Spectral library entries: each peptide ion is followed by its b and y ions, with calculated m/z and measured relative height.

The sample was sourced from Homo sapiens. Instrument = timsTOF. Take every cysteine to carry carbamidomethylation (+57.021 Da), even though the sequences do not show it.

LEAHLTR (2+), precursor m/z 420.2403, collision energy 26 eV
389.2507: 10000 (y3)
451.2299: 2500 (b4)
564.3140: 6216 (b5)
597.3467: 5879 (y5)
665.3617: 8784 (b6)
726.3893: 8110 (y6)

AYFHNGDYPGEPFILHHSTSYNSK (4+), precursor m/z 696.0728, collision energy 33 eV
348.1877: 2328 (y3)
403.1668: 5151 (b7++)
511.2511: 7402 (y4)
533.2249: 3130 (b9++)
626.2569: 3816 (b11++)
633.2780: 1412 (b5)
699.3308: 2367 (y6)
748.3175: 5112 (b13++)
765.8886: 10000 (y13++)
805.3264: 6870 (b7)
858.9207: 4160 (y15++)
907.4470: 2825 (y16++)
923.4218: 5420 (y8)
968.3897: 2480 (b8)
1060.4806: 2710 (y9)
1122.4640: 4390 (b10)
1251.5065: 2939 (b11)

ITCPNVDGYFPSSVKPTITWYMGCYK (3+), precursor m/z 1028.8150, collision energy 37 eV
375.1697: 4387 (b3)
472.2224: 2971 (b4)
685.3338: 10000 (b6)
774.3729: 1604 (y12++)
800.3607: 3350 (b7)
857.3822: 4529 (b8)
959.4655: 2688 (y16++)
1020.4455: 3020 (b9)
1114.5314: 5942 (y18++)
1143.0421: 3113 (y19++)
1167.5139: 2358 (b10)
1200.5555: 5757 (y20++)
1250.0898: 2925 (y21++)
1279.6084: 2358 (b22++)
1355.6377: 5615 (y23++)
1435.6530: 3538 (y24++)

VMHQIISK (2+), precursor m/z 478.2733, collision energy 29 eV
234.1448: 1899 (y2)
347.2289: 4255 (y3)
368.1751: 4165 (b3)
460.3130: 2014 (y4)
496.2337: 6133 (b4)
588.3715: 5859 (y5)
609.3177: 7827 (b5)
722.4018: 2197 (b6)
725.4304: 10000 (y6)
809.4338: 755 (b7)
856.4709: 3296 (y7)

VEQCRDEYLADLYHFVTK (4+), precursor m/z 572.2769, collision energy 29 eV
248.1605: 6958 (y2)
357.1768: 5815 (b3)
454.2554: 3369 (y7++)
494.2973: 1740 (y4)
511.7689: 10000 (y8++)
547.2875: 6792 (y9++)
603.8295: 5435 (y10++)
631.3562: 3262 (y5)
632.7850: 4402 (b10++)
794.4196: 1740 (y6)
807.3959: 5869 (y13++)
907.5036: 3750 (y7)
917.3782: 4185 (b7)
1022.5306: 6846 (y8)
1080.4415: 2610 (b8)
1093.5676: 1848 (y9)

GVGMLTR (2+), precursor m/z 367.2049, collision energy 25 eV
276.1666: 10000 (y2)
345.1591: 4924 (b4)
389.2507: 6968 (y3)
458.2432: 7119 (b5)
577.3126: 6514 (y5)

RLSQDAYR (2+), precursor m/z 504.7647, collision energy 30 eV
338.1823: 3464 (y2)
357.2245: 2062 (b3)
409.2194: 10000 (y3)
485.2831: 866 (b4)
524.2463: 1464 (y4)
600.3100: 8906 (b5)
652.3049: 1732 (y5)
671.3471: 6084 (b6)
739.3369: 1980 (y6)
834.4105: 1464 (b7)
852.4210: 2969 (y7)

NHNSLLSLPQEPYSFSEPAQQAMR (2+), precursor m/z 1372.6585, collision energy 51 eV
377.1966: 7202 (y3)
566.2681: 6401 (b5)
679.3522: 6934 (b6)
766.3842: 10000 (b7)
879.4683: 9468 (b8)
1104.5796: 6133 (b10)

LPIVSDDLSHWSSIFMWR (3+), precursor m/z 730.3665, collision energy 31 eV
324.2282: 8940 (b3)
361.1983: 4412 (y2)
423.2966: 7705 (b4)
510.3286: 3530 (b5)
539.2824: 6821 (b10++)
625.3004: 8530 (y9++)
625.3555: 1941 (b6)
632.3220: 5649 (b11++)
639.3072: 4353 (y4)
675.8381: 3411 (b12++)
725.3585: 9824 (y11++)
839.4233: 2764 (y6)
883.9014: 7002 (y14++)
926.4553: 4941 (y7)
933.4356: 4529 (y15++)
989.9777: 5059 (y16++)
1038.5040: 10000 (y17++)
1112.5345: 3293 (y8)
1249.5935: 2646 (y9)

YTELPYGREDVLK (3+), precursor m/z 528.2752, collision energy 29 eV
260.1969: 2184 (y2)
265.1183: 5029 (b2)
359.2653: 3132 (y3)
394.1609: 2500 (b3)
408.7323: 1361 (y7++)
474.2922: 2437 (y4)
490.2640: 3450 (y8++)
507.2449: 2849 (b4)
538.7904: 10000 (y9++)
595.3324: 8545 (y10++)
603.3348: 1993 (y5)
659.8537: 3735 (y11++)
710.3776: 2310 (y12++)
816.4574: 2373 (y7)
979.5208: 1456 (y8)
1076.5735: 6709 (y9)
1189.6576: 1108 (y10)
1224.5531: 1614 (b10)